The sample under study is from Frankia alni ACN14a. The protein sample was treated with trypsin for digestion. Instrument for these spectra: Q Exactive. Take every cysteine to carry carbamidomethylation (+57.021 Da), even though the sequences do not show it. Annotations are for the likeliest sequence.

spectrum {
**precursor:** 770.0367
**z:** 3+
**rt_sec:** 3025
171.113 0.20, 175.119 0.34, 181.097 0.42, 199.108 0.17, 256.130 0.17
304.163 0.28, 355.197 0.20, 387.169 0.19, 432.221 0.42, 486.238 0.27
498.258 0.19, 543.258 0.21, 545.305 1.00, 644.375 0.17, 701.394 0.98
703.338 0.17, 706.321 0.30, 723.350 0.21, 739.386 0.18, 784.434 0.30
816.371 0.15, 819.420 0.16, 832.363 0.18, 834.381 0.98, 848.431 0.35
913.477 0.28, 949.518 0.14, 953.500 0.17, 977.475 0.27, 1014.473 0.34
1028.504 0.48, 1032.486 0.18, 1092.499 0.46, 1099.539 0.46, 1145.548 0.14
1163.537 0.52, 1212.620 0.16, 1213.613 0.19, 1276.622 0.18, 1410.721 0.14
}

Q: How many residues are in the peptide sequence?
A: 21 amino acid residues.

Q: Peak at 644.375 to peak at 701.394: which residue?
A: The difference is 57.019, which corresponds to glycine (G), residue mass 57.021.

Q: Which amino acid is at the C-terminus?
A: Arginine (R).

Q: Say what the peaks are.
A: y4 at 545.305, y6 at 701.394, b8 at 834.381, y10 at 1163.537, y9-64 at 1028.504, y10-64 at 1099.539, y9 at 1092.499, y3 at 432.221, internal PT-18 at 181.097, y7 at 848.431, y1 at 175.119, b10-18 at 1014.473, b7 at 706.321, y7-64 at 784.434, y2 at 304.163, y8-64 at 913.477, y8 at 977.475, b5 at 486.238, b6 at 543.258, internal AV at 171.113, internal PSAV at 355.197, y11-64 13C at 1213.613, internal PTLAD at 498.258, b4 at 387.169, b10 at 1032.486, y11 at 1276.622, y5 at 644.375, internal PT at 199.108, internal PSA at 256.130, y11-64 at 1212.620, b8-18 at 816.371, y13-64 at 1410.721

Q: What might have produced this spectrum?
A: MPSAVGYQPTLADEM[Oxidation]GVLQER, firm, 99%

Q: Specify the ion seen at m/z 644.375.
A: The ion y5 gives the peak at m/z 644.375; it corresponds to the last 5 residues (VLQER), charge 1+.

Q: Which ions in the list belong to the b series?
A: b4, b5, b6, b7, b8 and b10.

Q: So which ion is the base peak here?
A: The ion y4 gives the peak at m/z 545.305; it corresponds to the last 4 residues (LQER), charge 1+.